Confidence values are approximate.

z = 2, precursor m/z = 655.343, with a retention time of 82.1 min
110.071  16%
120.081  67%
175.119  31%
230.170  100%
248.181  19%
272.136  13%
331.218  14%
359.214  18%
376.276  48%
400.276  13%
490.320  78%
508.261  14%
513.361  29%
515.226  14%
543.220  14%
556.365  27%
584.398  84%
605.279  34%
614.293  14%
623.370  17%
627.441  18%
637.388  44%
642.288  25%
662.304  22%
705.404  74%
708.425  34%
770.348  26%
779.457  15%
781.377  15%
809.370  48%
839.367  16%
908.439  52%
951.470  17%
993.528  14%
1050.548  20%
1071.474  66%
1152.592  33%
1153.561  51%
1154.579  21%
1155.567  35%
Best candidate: [TMT6plex]-EMDGFVLNR
Certainty: 0.99
Organism: Felis catus
Observed mass: 1308.671 Da
Order taken from the database: M2-D3, L7-N8
Interpreted peaks: 230.170 is whole tag, 705.404 is y6+, 120.081 is imm(F), 908.439 is b6+, 809.370 is b5+, 605.279 is b3+, 175.119 is y1+, 662.304 is b4+, 359.214 is b1+, 951.470 is y8+, 781.377 is a5+, 331.218 is a1+, 272.136 is y2-NH3+

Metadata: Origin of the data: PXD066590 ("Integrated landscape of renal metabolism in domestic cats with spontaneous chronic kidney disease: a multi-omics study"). Derived from Felis catus. Recorded for this sample: material: kidney medulla. Protease: trypsin. Data were collected on Orbitrap Fusion Lumos.